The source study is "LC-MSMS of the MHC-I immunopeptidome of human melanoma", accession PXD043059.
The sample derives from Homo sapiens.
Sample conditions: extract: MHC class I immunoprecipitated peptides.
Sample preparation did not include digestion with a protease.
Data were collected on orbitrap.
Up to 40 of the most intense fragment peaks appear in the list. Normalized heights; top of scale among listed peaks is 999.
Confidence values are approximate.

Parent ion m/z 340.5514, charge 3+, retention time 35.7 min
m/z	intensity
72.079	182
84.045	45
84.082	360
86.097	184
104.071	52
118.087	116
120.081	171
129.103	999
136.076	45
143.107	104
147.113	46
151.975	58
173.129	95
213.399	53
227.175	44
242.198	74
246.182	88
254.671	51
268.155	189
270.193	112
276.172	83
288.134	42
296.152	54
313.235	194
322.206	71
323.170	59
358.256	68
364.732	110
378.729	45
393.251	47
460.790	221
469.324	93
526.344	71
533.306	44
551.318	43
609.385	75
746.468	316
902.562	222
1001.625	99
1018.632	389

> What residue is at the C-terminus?
Valine (V)

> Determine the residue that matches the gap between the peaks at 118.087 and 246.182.
Observed 128.095, residue mass 128.095, matched to lysine (K).

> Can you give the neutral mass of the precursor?
Take the m/z, subtract 1.00728, multiply what remains by 3, and you get 1018.632 Da.

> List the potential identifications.
1. RIAKGTFKV: 99%

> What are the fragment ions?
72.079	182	Imm-V
84.045	45	?
84.082	360	Imm-K-NH3
86.097	184	Imm-L/I
104.071	52	?
118.087	116	y1
120.081	171	Imm-F
129.103	999	?
136.076	45	?
143.107	104	?
147.113	46	?
151.975	58	?
173.129	95	?
213.399	53	?
227.175	44	?
242.198	74	a2
246.182	88	y2
254.671	51	b5-H2O++
268.155	189	?
270.193	112	b2
276.172	83	?
288.134	42	?
296.152	54	?
313.235	194	a3
322.206	71	?
323.170	59	?
358.256	68	?
364.732	110	?
378.729	45	b7-H2O++
393.251	47	y3
460.790	221	?
469.324	93	b4
526.344	71	b5
533.306	44	y5-H2O
551.318	43	y5
609.385	75	b6-H2O
746.468	316	?
902.562	222	b8
1001.625	99	?
1018.632	389	?

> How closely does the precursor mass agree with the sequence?
The calculated m/z comes out at 340.5502, for an error of +3.5 ppm.

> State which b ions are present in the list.
b2, b4, b5 and b8.

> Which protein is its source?
Galactose mutarotase (GALM, Q96C23), residues 82 to 90.